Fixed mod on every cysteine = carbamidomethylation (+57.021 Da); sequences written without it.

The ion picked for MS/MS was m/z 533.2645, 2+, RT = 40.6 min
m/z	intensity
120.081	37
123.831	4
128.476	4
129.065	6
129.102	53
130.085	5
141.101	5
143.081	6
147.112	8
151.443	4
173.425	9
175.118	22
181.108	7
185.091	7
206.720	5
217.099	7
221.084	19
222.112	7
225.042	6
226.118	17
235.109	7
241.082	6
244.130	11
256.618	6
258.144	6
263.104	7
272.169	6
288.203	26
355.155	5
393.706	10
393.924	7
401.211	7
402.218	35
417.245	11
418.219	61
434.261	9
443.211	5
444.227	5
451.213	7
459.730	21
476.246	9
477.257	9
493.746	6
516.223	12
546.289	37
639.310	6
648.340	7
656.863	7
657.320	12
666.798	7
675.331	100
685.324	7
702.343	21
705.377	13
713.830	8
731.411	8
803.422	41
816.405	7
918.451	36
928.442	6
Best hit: FDKEEEIR
Chance of being right: 0.99
Other possibilities: n/a
Chemical formula: C46H72N12O17
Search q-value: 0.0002
Assignments:
120.081	37	imm(F)
123.831	4	none
128.476	4	none
129.065	6	none
129.102	53	none
130.085	5	none
141.101	5	none
143.081	6	none
147.112	8	none
151.443	4	none
173.425	9	none
175.118	22	y1
181.108	7	none
185.091	7	none
206.720	5	none
217.099	7	none
221.084	19	none
222.112	7	none
225.042	6	none
226.118	17	none
235.109	7	a2
241.082	6	none
244.130	11	internal DK
256.618	6	none
258.144	6	internal KE
263.104	7	b2
272.169	6	none
288.203	26	y2
355.155	5	none
393.706	10	y6-NH3++
393.924	7	none
401.211	7	none
402.218	35	y6++
417.245	11	y3
418.219	61	none
434.261	9	none
443.211	5	none
444.227	5	none
451.213	7	y7-NH3++
459.730	21	y7++
476.246	9	none
477.257	9	none
493.746	6	none
516.223	12	none
546.289	37	y4
639.310	6	none
648.340	7	none
656.863	7	none
657.320	12	y5-H2O
666.798	7	none
675.331	100	y5
685.324	7	none
702.343	21	none
705.377	13	none
713.830	8	none
731.411	8	none
803.422	41	y6
816.405	7	none
918.451	36	y7
928.442	6	none

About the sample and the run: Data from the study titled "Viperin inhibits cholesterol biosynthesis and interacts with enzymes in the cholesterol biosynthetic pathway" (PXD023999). Sample species: Homo sapiens. The study asks how the antiviral protein viperin affects cholesterol biosynthesis and which proteins it binds. FLAG-tagged viperin or empty vector was expressed in HEK293T cells, and anti-FLAG immunoprecipitates were analysed by label-free proteomics in triplicate to define the viperin interactome. Digestion enzyme: trypsin. Spectra from Orbitrap Fusion, fragmentation method HCD.